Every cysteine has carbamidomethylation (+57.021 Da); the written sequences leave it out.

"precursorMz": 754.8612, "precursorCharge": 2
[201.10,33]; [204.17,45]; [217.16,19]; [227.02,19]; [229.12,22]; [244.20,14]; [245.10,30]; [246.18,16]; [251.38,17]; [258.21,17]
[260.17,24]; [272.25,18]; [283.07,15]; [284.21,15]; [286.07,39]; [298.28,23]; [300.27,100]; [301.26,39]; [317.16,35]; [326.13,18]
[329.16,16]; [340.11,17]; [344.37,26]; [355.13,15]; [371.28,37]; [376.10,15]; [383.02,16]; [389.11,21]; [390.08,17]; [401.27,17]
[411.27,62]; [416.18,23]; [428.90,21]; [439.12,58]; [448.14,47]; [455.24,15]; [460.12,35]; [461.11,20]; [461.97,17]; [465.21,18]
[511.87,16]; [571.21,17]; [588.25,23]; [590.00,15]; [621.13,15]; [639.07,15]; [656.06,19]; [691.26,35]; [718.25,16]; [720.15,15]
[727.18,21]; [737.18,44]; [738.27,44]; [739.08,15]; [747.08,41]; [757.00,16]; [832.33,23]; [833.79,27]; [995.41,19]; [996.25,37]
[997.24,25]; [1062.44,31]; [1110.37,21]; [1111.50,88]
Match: IGEVDYDEQAELK
Probability: 0.90
Modifications: none
Chemical formula: C65H101N15O26
Calculated mass: 1507.7042 Da
Intensity explained: 17%
Protein: ATP-dependent helicase/nuclease subunit A (addA, P23478)
Protein positions: 500-512
Observed mass: 1507.708 Da
Stretches of unproven order: I1-E3, D7-E8, L12-K13
Fragment annotation:
260.17	y2+
300.27	b3+
389.11	y3+
460.12	y4+
571.21	y5-NH3+
588.25	y5+
832.33	y7+
995.41	y8+
1110.37	y9+

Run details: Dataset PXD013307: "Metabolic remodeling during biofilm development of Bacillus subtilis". The origin of the sample is Bacillus subtilis subsp. subtilis NCIB 3610 = ATCC 6051 = DSM 10. Experimental condition: strain: NCIB 3610; material: pellicle biofilm cells; time: 32 h. Digested with trypsin. The fragmentation method was HCD. Expect fragment mass errors of up to 0.5 m/z.